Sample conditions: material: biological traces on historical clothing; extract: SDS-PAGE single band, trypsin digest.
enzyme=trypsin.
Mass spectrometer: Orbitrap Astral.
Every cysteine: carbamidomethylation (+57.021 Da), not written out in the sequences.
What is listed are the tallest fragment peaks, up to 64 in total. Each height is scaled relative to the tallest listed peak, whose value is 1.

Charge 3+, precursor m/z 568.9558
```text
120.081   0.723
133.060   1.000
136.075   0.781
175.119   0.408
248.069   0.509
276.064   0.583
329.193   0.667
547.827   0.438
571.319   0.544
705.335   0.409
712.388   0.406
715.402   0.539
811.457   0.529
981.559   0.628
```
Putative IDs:
1. DCYTALGIVHTLWR	90%
Modifications: only the fixed ones; Formula: C77H117N21O21S; Monoisotopic mass: 1703.8454 Da; Mass error: +0.1 ppm; Order not shown by the fragments: D1-C2, Y3-A5, G7-I8, H10-W13
Labelled peaks:
m/z 136.075: Imm-Y
m/z 175.119: y1
m/z 248.069: a2
m/z 276.064: b2
m/z 547.827: y9++
m/z 712.388: y5
m/z 715.402: y12++
m/z 811.457: y6
m/z 981.559: y8